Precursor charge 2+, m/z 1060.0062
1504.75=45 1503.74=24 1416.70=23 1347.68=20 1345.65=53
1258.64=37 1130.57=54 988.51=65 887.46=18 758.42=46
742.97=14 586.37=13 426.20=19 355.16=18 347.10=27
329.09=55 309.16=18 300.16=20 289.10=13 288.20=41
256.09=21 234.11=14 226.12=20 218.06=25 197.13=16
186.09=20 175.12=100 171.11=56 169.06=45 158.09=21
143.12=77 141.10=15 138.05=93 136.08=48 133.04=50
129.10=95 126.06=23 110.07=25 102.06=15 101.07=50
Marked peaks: 101.07 (imm Q) | 102.06 (imm E) | 133.04 (imm C(cam)) | 143.12 (a2) | 171.11 (b2) | 300.16 (b3) | 329.09 (internal-EGC(+57.02)-H2O) | 347.10 (internal-EGC(+57.02)) | 586.37 (y5) | 758.42 (y7) | 887.46 (y8) | 988.51 (y9) | 1130.57 (y11) | 1258.64 (y12) | 1345.65 (y13) | 1416.70 (y14) | 1503.74 (y15)
Suggested sequence: AVEGC(+57.02)VSASQAATEDGQLLRG
Estimated probability: 0.99
Competing matches: n/a
Precursor error: -1.6 ppm
Share of listed intensity explained: 47%
Backbone bonds with an ion: 11 of 20
Source protein: Talin-1 (TLN1, Q9Y490)
Position in protein: 746-766
Species: Homo sapiens

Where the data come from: Derived from Homo sapiens. Proteome profiling of primary human endothelial cells (HUVEC) and fibroblasts stimulated with interleukin 1-beta, fractionated into secreted, cytoplasmic and nuclear proteins, to define cell type-specific inflammatory signatures. This dataset holds the cytoplasmic fraction of untreated control endothelial cells only. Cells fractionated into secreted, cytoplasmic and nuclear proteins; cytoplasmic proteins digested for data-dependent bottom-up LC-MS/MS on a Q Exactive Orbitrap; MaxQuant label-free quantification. Conditions of this sample: strain: HUVEC (primary human umbilical vein endothelial cells); material: endothelial cells; extract: cytoplasmic protein fraction; treatment: untreated control; method: Q Exactive, data-dependent acquisition, label-free. Fragmentation | HCD.